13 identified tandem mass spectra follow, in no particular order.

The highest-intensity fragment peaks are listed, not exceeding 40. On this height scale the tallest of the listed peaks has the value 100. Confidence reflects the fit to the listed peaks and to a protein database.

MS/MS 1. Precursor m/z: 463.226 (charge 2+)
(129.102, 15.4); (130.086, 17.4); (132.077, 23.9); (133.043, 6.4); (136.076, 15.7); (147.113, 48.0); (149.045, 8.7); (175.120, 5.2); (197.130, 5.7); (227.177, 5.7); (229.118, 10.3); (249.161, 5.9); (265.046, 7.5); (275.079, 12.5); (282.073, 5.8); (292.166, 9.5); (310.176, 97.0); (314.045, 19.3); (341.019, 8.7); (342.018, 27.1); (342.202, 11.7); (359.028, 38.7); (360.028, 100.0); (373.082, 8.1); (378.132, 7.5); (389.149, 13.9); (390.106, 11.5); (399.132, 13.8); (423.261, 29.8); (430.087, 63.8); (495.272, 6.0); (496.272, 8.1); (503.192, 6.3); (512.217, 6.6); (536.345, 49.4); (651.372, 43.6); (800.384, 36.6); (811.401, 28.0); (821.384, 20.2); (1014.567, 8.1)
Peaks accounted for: 147.113 -> y1 +K, 310.176 -> y2 +Y, 423.261 -> y3 +L, 536.345 -> y4 +L, 651.372 -> y5 +D, 811.401 -> y6 +C[Carbamidomethyl], 275.079 -> b2 +NC[Carbamidomethyl], 390.106 -> b3 +D, 503.192 -> b4 +L, 129.102 -> y1-H2O, 130.086 -> y1-NH3, 292.166 -> y2-H2O, 373.082 -> b3-NH3, 227.177 -> int(LL), 229.118 -> int(DL), 342.202 -> int(DLL), 389.149 -> int(C[Carbamidomethyl]DL), 133.043 -> imm C(cam), 136.076 -> imm Y
Match: NC[Carbamidomethyl]DLLYK [99%]

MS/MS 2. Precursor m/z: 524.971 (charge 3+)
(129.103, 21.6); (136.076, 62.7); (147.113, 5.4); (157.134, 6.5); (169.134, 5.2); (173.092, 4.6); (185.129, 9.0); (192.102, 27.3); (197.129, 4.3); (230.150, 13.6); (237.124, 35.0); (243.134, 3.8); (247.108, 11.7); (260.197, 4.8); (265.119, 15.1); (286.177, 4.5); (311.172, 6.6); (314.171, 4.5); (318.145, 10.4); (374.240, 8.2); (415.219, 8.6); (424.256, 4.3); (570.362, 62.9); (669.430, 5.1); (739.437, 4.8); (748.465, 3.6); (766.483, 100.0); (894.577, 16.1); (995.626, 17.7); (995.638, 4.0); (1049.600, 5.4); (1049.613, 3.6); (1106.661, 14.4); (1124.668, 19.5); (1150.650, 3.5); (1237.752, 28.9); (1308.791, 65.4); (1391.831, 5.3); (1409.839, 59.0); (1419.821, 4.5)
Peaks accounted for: 147.113 -> y1 +K, 260.197 -> y2 +L, 374.240 -> y3 +N, 570.362 -> y5 +PV, 669.430 -> y6 +V, 766.483 -> y7 +P, 894.577 -> y8 +K, 995.626 -> y9 +T, 1124.668 -> y10 +E, 1237.752 -> y11 +L, 1308.791 -> y12 +A, 1409.839 -> y13 +T, 265.119 -> b2 +YT, 129.103 -> y1-H2O, 1106.661 -> y10-H2O, 1391.831 -> y13-H2O, 247.108 -> b2-H2O, 318.145 -> b3-H2O, 237.124 -> a2, 157.134 -> int(AL-CO), 169.134 -> int(PV-CO), 173.092 -> int(TA), 185.129 -> int(AL), 197.129 -> int(PV), 230.150 -> int(TK), 243.134 -> int(LE), 286.177 -> int(TAL), 311.172 -> int(PVN), 314.171 -> int(ALE), 415.219 -> int(TALE), 424.256 -> int(PVNL), 136.076 -> imm Y
Match: YTALETKPVPVNLK [99%]

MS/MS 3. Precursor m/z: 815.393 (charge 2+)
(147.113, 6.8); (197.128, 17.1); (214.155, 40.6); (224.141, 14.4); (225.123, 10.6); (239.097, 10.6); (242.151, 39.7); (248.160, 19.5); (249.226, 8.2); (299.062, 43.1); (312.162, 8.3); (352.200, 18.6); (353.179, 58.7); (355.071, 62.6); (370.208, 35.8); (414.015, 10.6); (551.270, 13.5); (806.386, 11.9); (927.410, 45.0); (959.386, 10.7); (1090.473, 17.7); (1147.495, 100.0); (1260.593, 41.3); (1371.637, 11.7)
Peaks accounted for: 147.113 -> y1 +K, 248.160 -> y2 +T, 551.270 -> y5 +STD, 927.410 -> y9, 1090.473 -> y10 +Y, 1147.495 -> y11 +G, 242.151 -> b2 +QL, 370.208 -> b3 +Q, 224.141 -> b2-H2O, 225.123 -> b2-NH3, 352.200 -> b3-H2O, 353.179 -> b3-NH3, 214.155 -> a2, 806.386 -> p-H2O 2+
Match: QLQLGYGTSMSTDTK [99%]

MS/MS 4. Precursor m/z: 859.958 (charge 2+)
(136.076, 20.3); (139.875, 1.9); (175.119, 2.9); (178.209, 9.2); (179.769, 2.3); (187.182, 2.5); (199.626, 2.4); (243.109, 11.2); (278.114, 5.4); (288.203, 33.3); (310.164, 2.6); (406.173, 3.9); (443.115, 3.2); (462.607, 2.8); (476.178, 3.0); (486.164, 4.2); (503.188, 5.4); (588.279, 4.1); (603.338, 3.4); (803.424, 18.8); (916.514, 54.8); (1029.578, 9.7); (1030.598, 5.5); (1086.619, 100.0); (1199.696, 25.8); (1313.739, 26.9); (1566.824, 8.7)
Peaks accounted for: 175.119 -> y1 +R, 288.203 -> y2 +L, 603.338 -> y5 +LSD, 803.424 -> y7 +EA, 916.514 -> y8 +L, 1029.578 -> y9 +I, 1086.619 -> y10 +G, 1199.696 -> y11 +L, 1313.739 -> y12 +N, 278.114 -> b2 +YN, 406.173 -> b3 +Q, 503.188 -> b4-NH3, 243.109 -> int(NQ), 136.076 -> imm Y
Match: YNQNLGILEALSDLR [99%]

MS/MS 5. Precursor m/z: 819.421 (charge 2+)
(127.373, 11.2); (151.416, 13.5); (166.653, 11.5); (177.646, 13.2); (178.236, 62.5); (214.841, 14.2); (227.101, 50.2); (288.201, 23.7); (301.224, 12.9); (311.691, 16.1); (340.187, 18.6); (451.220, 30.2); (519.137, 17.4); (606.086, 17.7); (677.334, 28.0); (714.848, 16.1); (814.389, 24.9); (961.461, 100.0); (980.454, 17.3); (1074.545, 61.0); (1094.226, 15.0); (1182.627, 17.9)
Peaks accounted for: 288.201 -> y2 +LR, 677.334 -> y5 +MEE, 814.389 -> y6 +H, 961.461 -> y7 +F, 1074.545 -> y8 +L, 451.220 -> b4, 227.101 -> int(PE), 340.187 -> int(LPE)
Match: [Gln->pyro-Glu]-QLPELLFHMEELR [99%]

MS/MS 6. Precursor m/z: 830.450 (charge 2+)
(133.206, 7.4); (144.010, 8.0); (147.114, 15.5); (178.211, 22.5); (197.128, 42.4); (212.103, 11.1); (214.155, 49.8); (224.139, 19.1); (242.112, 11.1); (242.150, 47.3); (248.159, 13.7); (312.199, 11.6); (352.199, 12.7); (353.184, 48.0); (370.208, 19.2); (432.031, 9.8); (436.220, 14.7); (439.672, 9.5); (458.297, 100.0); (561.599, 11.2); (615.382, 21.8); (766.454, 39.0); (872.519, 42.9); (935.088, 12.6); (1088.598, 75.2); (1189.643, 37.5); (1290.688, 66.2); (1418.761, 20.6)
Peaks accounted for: 147.114 -> y1 +K, 615.382 -> y5, 872.519 -> y8 +GTV, 1088.598 -> y10 +SE, 1189.643 -> y11 +T, 1290.688 -> y12 +T, 1418.761 -> y13 +Q, 242.150 -> b2 +QL, 370.208 -> b3 +Q, 224.139 -> b2-H2O, 352.199 -> b3-H2O, 353.184 -> b3-NH3, 214.155 -> a2
Match: QLQTTSEGTVQQLVK [99%]

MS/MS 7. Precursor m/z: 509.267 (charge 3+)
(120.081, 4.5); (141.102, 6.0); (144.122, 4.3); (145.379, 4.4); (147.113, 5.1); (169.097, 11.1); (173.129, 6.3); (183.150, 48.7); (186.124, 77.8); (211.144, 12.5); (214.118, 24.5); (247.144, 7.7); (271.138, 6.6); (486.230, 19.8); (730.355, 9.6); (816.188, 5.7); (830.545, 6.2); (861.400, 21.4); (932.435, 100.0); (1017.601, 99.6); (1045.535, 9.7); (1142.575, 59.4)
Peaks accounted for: 147.113 -> y1 +K, 486.230 -> y4 +HSD, 730.355 -> y6 +ML, 861.400 -> y7 +M, 932.435 -> y8 +A, 1142.575 -> y10 +PI, 214.118 -> b2 +NV, 271.138 -> b3 +G, 186.124 -> a2, 183.150 -> int(LP-CO), 211.144 -> int(LP)
Match: NVGLPIAMMLHSDK [99%]

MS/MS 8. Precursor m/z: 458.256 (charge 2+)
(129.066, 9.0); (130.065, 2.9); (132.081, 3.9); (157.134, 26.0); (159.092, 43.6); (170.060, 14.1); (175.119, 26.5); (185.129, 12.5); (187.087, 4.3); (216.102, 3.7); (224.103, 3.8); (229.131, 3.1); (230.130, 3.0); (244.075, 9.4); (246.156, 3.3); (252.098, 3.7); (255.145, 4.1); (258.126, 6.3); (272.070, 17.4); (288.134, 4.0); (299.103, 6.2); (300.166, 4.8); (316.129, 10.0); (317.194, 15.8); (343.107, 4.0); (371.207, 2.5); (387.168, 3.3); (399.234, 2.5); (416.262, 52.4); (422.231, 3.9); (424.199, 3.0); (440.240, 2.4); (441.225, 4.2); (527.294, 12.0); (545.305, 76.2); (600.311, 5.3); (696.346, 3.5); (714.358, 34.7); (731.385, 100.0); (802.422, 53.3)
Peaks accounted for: 175.119 -> y1 +R, 246.156 -> y2 +A, 317.194 -> y3 +A, 416.262 -> y4 +V, 545.305 -> y5 +E, 731.385 -> y6 +W, 802.422 -> y7 +A, 185.129 -> b2 +LA, 371.207 -> b3 +W, 229.131 -> y2-NH3, 300.166 -> y3-NH3, 399.234 -> y4-NH3, 527.294 -> y5-H2O, 714.358 -> y6-NH3, 157.134 -> a2, 230.130 -> int(AW-CO), 258.126 -> int(AW), 288.134 -> int(WE-CO), 316.129 -> int(WE), 387.168 -> int(AWE), 159.092 -> imm W
Match: LAWEVAAR [99%]

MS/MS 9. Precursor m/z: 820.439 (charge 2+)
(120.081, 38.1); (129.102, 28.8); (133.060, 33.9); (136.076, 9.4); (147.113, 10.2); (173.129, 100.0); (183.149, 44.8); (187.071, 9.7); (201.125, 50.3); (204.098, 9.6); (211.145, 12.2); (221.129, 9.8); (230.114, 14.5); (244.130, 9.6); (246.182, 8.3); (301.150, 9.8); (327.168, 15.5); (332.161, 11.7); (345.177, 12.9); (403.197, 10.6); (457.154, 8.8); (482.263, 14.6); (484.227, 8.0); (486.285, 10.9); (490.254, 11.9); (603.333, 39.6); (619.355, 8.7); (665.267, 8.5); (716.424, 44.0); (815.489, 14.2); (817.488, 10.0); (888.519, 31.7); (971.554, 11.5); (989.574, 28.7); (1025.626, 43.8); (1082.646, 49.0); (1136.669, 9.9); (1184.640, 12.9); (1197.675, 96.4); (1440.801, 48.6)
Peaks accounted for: 133.060 -> y1 +N, 204.098 -> y2 +A, 403.197 -> y4 +QA, 817.488 -> b7, 888.519 -> b8 +A, 989.574 -> b9 +T, 619.355 -> b11 2+ +FT, 187.071 -> y2-NH3, 971.554 -> b9-H2O, 486.285 -> b9-H2O 2+, 301.150 -> int(TQA), 120.081 -> imm F
Match: KIVTDFLATFTQAAN [90%]

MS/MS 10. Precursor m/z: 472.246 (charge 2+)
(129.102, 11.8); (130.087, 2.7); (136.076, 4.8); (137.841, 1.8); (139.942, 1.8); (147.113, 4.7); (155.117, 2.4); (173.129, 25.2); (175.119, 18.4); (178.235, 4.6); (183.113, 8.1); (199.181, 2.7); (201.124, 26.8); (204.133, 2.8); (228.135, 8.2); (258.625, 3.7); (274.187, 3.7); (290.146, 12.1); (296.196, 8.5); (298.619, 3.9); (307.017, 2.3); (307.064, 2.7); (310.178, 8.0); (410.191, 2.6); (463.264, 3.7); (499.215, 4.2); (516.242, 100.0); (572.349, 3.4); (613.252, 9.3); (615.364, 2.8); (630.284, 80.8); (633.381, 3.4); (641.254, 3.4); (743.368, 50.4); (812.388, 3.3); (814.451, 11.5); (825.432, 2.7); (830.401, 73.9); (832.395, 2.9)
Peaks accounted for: 175.119 -> y1 +R, 290.146 -> y2 +D, 516.242 -> y4 +PE, 258.625 -> y4 2+, 630.284 -> y5 +N, 743.368 -> y6 +I, 830.401 -> y7 +S, 201.124 -> b2 +LS, 499.215 -> y4-NH3, 613.252 -> y5-NH3, 812.388 -> y7-H2O, 183.113 -> b2-H2O, 296.196 -> b3-H2O, 173.129 -> a2, 228.135 -> int(IN)
Match: LSINPEDR [99%]

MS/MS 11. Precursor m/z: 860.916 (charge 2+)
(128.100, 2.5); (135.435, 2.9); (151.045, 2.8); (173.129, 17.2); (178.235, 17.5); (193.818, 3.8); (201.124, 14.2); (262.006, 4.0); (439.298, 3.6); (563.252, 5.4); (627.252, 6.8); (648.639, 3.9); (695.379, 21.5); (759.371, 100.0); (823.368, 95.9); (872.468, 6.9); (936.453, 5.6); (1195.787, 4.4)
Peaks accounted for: 627.252 -> y5, 823.368 -> y7 +PV, 936.453 -> y8 +I, 201.124 -> b2 +SL, 563.252 -> y5-CH4SO, 759.371 -> y7-CH4SO, 173.129 -> a2
Match: SLIDNNQIPVEM[Oxidation]M[Oxidation]GK [90%]

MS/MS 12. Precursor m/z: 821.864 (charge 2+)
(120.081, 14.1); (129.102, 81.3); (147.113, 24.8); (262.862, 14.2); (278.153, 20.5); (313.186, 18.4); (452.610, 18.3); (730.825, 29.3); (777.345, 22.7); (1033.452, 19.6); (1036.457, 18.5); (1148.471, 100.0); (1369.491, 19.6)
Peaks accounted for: 147.113 -> y1 +K, 278.153 -> y2 +M, 1033.452 -> y8, 1148.471 -> y9 +D, 730.825 -> y12 2+ +PSK, 129.102 -> y1-H2O, 313.186 -> int(PSK), 120.081 -> imm F
Match: [Gln->pyro-Glu]-QAPSKDDAYMQFMK [90%]

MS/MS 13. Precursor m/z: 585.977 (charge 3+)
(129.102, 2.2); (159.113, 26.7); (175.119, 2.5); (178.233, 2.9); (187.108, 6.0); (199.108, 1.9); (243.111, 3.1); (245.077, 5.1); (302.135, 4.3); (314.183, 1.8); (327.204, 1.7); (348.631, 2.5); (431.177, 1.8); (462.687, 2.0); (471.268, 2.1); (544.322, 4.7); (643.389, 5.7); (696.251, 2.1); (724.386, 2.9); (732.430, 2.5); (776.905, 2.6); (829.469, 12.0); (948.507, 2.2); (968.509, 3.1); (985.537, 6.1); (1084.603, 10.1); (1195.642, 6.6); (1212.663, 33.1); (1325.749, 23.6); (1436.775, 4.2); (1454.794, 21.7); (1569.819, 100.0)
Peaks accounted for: 175.119 -> y1 +R, 471.268 -> y4 +PAQ, 985.537 -> y9, 1084.603 -> y10 +V, 1212.663 -> y11 +Q, 1325.749 -> y12 +I, 1454.794 -> y13 +E, 1569.819 -> y14 +D, 187.108 -> b2 +SV, 302.135 -> b3 +D, 431.177 -> b4 +E, 724.386 -> y7-NH3, 968.509 -> y9-NH3, 1195.642 -> y11-NH3, 1436.775 -> y13-H2O, 776.905 -> y14-NH3 2+, 159.113 -> a2, 245.077 -> int(DE)
Match: SVDEIQVMLGGRPAQR [99%]

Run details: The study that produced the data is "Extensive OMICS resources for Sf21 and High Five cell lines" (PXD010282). Species listed for the study: Spodoptera frugiperda and Trichoplusia ni. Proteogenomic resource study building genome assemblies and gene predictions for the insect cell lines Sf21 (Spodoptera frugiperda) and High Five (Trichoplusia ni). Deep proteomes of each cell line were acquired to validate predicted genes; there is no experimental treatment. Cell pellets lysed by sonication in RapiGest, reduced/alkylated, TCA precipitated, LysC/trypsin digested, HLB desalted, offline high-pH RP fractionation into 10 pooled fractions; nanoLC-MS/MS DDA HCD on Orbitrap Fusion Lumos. The proteins had been digested by trypsin. The software merged each recognised isotope cluster into one peak at charge 1.